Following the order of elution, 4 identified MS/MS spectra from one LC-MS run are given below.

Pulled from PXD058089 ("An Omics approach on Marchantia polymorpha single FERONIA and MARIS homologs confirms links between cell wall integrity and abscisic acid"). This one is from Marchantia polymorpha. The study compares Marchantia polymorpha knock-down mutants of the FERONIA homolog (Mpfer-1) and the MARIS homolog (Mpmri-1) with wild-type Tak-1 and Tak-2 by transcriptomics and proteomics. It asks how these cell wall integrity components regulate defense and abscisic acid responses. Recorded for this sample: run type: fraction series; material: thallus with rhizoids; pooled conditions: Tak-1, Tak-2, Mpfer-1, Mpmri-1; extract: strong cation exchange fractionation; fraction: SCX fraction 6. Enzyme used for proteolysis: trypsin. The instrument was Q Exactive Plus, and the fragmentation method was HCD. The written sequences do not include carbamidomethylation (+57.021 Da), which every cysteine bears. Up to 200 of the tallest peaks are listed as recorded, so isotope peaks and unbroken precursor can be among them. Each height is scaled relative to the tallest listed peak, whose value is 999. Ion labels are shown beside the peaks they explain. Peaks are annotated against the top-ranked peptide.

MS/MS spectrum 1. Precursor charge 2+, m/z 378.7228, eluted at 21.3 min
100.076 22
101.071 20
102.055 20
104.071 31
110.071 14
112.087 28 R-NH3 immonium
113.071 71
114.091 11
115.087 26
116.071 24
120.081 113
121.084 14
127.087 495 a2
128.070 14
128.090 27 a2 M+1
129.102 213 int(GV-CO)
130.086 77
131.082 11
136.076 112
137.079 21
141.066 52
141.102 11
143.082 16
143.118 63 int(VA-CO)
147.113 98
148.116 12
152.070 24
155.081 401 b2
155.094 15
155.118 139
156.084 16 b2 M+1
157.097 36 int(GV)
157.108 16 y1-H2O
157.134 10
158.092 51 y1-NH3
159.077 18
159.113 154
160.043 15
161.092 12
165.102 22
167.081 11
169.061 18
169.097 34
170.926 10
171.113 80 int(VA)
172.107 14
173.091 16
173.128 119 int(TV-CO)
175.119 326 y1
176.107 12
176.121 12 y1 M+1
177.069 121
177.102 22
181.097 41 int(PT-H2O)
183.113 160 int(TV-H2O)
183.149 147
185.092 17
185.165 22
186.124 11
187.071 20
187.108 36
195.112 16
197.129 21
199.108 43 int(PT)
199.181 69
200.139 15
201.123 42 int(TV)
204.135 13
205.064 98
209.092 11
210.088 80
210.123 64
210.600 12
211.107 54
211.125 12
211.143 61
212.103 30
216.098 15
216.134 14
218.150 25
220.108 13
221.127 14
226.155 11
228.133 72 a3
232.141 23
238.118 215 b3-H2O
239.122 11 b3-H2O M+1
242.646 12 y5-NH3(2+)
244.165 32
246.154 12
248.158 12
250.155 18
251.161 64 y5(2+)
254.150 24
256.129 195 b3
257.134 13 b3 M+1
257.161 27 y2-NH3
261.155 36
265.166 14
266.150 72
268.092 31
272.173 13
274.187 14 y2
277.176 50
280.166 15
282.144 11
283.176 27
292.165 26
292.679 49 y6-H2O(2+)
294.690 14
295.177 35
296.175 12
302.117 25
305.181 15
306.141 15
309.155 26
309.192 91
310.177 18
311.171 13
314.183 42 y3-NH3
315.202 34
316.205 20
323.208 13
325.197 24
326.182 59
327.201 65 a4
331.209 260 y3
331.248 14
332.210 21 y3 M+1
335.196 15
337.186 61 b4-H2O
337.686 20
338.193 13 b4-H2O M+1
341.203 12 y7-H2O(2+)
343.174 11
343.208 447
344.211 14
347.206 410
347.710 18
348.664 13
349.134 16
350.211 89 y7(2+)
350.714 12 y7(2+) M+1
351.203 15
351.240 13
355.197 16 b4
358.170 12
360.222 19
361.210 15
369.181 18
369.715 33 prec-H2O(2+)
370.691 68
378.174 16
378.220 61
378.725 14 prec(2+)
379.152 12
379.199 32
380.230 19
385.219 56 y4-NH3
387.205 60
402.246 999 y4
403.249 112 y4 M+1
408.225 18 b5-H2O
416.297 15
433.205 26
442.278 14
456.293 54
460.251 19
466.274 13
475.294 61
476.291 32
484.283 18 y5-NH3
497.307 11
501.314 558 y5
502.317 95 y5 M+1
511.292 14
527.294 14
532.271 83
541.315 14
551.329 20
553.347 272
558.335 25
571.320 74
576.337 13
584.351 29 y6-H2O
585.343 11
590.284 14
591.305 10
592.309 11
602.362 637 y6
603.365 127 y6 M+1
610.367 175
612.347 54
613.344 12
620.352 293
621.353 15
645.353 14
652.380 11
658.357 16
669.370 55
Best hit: GPTVAGVR
Est. probability: 0.99
PTMs: none; Elemental formula: C32H57N11O10

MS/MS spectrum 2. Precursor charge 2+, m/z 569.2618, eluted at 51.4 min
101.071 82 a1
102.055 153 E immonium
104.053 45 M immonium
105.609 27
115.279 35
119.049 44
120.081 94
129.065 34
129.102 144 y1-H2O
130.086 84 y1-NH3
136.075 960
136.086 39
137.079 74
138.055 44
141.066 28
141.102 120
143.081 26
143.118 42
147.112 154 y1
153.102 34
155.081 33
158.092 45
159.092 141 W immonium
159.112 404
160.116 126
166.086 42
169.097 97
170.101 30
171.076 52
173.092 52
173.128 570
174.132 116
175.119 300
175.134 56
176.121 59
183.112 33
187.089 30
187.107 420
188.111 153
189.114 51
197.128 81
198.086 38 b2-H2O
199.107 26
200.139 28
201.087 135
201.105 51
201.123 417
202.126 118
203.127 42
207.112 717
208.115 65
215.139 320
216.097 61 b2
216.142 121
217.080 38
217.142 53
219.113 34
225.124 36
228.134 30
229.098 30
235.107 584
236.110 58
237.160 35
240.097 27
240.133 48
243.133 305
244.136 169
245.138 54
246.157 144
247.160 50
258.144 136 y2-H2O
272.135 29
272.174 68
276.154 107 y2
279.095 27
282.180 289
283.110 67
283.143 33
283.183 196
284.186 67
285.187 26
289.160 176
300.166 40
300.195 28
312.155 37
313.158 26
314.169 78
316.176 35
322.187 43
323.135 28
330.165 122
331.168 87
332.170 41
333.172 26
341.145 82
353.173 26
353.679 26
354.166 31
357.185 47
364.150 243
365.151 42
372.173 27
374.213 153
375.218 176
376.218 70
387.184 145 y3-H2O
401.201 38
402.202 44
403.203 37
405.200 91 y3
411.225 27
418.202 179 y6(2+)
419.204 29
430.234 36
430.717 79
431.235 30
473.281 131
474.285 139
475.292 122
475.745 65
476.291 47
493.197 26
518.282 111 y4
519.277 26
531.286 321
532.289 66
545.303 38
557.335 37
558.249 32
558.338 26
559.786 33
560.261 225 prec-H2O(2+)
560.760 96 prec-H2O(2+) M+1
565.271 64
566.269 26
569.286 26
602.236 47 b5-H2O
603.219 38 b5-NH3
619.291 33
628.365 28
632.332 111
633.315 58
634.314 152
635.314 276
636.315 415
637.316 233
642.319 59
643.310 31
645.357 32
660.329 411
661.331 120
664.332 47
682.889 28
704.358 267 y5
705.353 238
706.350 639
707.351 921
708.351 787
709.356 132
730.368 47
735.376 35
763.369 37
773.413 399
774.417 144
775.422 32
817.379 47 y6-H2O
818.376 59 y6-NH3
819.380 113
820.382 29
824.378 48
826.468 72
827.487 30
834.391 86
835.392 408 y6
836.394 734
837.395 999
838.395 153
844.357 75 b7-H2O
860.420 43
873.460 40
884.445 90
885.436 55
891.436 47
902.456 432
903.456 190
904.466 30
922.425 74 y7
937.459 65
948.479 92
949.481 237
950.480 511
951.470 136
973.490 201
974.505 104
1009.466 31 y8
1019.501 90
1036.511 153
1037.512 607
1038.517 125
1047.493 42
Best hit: QSSMWIEEK
Est. probability: 0.90
PTMs: none; Elemental formula: C49H76N12O17S; Protein's organism: Marchantia polymorpha

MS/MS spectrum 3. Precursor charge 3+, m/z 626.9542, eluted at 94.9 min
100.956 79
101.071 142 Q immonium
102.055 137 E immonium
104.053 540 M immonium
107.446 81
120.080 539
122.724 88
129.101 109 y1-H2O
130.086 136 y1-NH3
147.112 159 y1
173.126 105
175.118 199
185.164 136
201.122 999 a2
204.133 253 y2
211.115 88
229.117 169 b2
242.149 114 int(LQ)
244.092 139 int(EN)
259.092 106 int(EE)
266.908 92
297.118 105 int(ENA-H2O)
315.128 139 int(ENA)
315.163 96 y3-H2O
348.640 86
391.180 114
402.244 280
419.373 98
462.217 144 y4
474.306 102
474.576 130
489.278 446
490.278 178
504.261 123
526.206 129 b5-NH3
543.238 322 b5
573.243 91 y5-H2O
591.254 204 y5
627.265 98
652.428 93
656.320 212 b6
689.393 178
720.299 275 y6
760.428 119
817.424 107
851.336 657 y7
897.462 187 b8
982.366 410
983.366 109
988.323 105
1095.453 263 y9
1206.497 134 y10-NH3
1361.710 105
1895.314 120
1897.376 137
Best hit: DIENALQLMMEEEEGK
Est. probability: 0.99
PTMs: none; Elemental formula: C77H127N19O31S2

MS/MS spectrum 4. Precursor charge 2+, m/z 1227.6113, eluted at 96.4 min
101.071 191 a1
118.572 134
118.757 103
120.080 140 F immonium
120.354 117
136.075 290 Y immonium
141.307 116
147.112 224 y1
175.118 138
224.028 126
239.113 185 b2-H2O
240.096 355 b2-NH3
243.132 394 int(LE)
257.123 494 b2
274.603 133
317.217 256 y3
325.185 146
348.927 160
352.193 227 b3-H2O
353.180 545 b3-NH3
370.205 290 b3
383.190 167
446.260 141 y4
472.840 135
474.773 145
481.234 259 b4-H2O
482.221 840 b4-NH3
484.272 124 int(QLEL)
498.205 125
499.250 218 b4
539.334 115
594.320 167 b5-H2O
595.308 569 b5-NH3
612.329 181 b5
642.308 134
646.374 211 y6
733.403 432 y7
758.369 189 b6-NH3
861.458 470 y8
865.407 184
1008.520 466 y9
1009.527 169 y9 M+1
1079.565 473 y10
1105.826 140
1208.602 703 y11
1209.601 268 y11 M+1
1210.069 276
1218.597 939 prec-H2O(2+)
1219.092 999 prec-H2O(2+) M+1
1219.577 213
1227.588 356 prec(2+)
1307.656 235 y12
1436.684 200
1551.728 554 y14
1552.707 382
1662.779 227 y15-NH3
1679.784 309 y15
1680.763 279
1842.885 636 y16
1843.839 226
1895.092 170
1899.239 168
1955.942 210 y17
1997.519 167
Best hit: QQLELYQDEVEAFQSSLEGLK
Est. probability: 0.99
PTMs: none; Elemental formula: C108H168N26O39